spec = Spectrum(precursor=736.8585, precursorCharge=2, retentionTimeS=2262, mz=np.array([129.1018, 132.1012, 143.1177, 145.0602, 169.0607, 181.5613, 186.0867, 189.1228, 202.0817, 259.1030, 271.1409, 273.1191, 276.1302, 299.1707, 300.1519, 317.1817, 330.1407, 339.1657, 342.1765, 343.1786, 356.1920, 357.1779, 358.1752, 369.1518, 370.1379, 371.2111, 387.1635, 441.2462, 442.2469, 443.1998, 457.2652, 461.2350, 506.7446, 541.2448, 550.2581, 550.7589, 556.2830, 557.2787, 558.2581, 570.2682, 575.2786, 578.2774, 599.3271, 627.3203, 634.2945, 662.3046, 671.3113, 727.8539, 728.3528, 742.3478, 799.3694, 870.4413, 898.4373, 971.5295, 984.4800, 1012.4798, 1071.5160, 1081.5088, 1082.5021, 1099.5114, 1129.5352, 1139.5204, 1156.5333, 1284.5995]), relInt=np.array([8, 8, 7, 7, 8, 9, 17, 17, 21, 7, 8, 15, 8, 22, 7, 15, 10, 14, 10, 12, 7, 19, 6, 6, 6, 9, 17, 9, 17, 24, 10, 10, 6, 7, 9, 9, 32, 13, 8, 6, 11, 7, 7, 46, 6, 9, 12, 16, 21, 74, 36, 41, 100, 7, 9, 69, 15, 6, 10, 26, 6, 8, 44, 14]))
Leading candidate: GRNDLADGVNSGQGL [99%]
Precursor error: +0.6 ppm; Matched intensity: 80%; Bonds covered: 11 of 14; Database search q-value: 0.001; Taxon: Homo sapiens; Measured neutral mass: 1471.702 Da; Residues the ladder does not order: G1-D4
Fragment assignments: 132.1012 [y1] | 145.0602 [internal-SG] | 186.0867 [internal-GQ] | 189.1228 [y2] | 202.0817 [internal-NS] | 259.1030 [internal-NSG] | 271.1409 [internal-GVN] | 273.1191 [internal-SGQ] | 299.1707 [y3-H2O] | 300.1519 [y3-NH3] | 317.1817 [y3] | 330.1407 [internal-SGQG] | 356.1920 [y4-H2O] | 357.1779 [y4-NH3] | 387.1635 [internal-NSGQ] | 443.1998 [b4] | 461.2350 [y5] | 506.7446 [b10++] | 550.2581 [b11++] | 550.7589 [b11++ M+1] | 556.2830 [b5] | 575.2786 [y6] | 599.3271 [a6] | 627.3203 [b6] | 662.3046 [b14-H2O++] | 671.3113 [b14++] | 727.8539 [precursor-H2O++] | 728.3528 [precursor-H2O++ M+1] | 742.3478 [b7] | 799.3694 [b8] | 870.4413 [a9] | 898.4373 [b9] | 984.4800 [a10] | 1012.4798 [b10] | 1071.5160 [a11] | 1081.5088 [b11-H2O] | 1099.5114 [b11] | 1156.5333 [b12] | 1284.5995 [b13]

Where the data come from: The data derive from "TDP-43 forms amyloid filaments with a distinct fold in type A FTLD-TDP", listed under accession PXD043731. The sample comes from Homo sapiens. The proteins were cleaved with chymotrypsin. Run on Orbitrap Eclipse, fragmented with HCD.